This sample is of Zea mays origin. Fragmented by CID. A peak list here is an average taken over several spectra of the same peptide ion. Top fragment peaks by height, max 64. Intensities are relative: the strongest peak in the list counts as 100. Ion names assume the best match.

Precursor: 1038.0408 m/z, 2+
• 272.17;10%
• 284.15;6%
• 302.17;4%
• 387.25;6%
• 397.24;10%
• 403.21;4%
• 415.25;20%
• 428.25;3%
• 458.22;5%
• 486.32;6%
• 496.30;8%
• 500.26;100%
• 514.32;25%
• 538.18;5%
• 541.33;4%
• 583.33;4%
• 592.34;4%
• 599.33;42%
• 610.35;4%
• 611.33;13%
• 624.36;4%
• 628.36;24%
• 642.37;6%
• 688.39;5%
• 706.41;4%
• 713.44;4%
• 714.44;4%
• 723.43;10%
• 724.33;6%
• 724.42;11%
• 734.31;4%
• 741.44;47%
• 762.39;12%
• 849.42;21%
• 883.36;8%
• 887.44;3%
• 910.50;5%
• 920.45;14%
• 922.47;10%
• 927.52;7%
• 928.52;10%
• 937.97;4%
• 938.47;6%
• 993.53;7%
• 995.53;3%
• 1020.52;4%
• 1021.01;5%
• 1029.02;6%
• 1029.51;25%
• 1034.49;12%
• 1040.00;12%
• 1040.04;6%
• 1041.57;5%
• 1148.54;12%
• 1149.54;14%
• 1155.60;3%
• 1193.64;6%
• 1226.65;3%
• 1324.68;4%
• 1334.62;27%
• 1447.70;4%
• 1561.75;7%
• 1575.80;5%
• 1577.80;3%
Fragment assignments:
272.17 y2
403.21 y3
500.26 y4
599.33 y5
762.39 y6
849.42 y7
920.45 y8
1034.49 y9
1148.54 y10
1334.62 y11
1447.70 y12
1561.75 y13
887.44 y15++
937.97 y16++
302.17 b3
415.25 b4
514.32 b5
628.36 b6
741.44 b7
927.52 b8
1041.57 b9
1155.60 b10
1226.65 b11
1575.80 b14
284.15 b3-H2O
397.24 b4-H2O
496.30 b5-H2O
610.35 b6-H2O
611.33 b6-NH3
723.43 b7-H2O
724.42 b7-NH3
910.50 b8-NH3
387.25 a4
486.32 a5
713.44 a7
1029.02 parent-H2O++
1029.51 parent-NH3++
428.25 internal TLVN
938.47 y16++ isotope
1149.54 y10 isotope
Peptide call: VTTLVNIWNNASYVPMPR
Certainty: 0.99
Modifications: none | Chemical formula: C94H147N25O26S | Calculated monoisotopic mass: 2074.0670 Da | Matched intensity: 81% | Bonds covered: 15 of 17